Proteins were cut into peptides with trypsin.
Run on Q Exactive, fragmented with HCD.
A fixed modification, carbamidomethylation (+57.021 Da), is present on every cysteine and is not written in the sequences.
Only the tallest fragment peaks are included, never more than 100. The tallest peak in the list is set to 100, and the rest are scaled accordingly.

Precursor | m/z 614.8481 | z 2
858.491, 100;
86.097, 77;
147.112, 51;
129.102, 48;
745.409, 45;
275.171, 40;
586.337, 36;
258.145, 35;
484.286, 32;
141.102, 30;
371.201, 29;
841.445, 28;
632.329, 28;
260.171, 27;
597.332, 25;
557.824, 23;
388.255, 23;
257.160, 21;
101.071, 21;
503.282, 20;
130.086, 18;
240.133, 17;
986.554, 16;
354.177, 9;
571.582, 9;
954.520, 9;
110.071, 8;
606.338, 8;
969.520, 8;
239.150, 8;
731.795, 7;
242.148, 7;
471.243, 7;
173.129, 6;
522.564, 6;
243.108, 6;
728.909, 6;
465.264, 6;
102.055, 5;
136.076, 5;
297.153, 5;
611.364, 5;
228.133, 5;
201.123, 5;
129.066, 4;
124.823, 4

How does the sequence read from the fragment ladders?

The 2+ precursor ion, m/z 614.8481, has neutral mass 1227.682 Da.

y ladder from the C-terminus, baseline water + proton = 19.018:
y1 147.112: +128.094 = K
y2 275.171: +128.059 = Q
y3 388.255: +113.084 = L/I
y4 503.282: +115.027 = D
y5 632.329: +129.047 = E
y6 745.409: +113.080 = L/I
y7 858.491: +113.082 = L/I
y8 986.554: +128.063 = Q
Step from the final y ion to the whole peptide (MH+): 242.13 = perhaps E + L/I, or K + N (order unknown)

b series, read from the N-terminus, beginning at a proton (1.007):
b ion 371.201: +370.194 = a gap, not read here
b ion 484.286: +113.085 = L/I
b ion 841.445: +357.159 = a gap, not read here
b ion 954.520: +113.075 = L/I
Last b -> MH+ - H2O (whole peptide): 256.16 = perhaps K + Q (order unknown)

Reading, N- to C-terminus: (242.13 Da)QLLEDLQK (unresolved stretches are given as masses). L is written for L/I.

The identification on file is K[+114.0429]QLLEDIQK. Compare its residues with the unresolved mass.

242.13: K[+114.0429], 242.138 by calculation
Calculated mass 1227.682 Da; observed 1227.682 Da.

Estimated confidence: confident, 99%
Annotated peaks: 147.11 [y1+] | 275.17 [y2+] | 388.26 [y3+] | 503.28 [y4+] | 632.33 [y5+] | 745.41 [y6+] | 858.49 [y7+] | 986.55 [y8+] | 371.20 [b2+] | 484.29 [b3+] | 841.45 [b6+] | 954.52 [b7+] | 129.10 [y1-H2O+] | 130.09 [y1-NH3+] | 257.16 [y2-H2O+] | 258.15 [y2-NH3+] | 969.52 [y8-NH3+] | 354.18 [b2-NH3+] | 606.34 [precursor-NH3++] | 242.15 [QL internal] | 471.24 [LLED internal] | 86.10 [imm(L/I)] | 101.07 [imm(Q)] | 102.06 [imm(E)]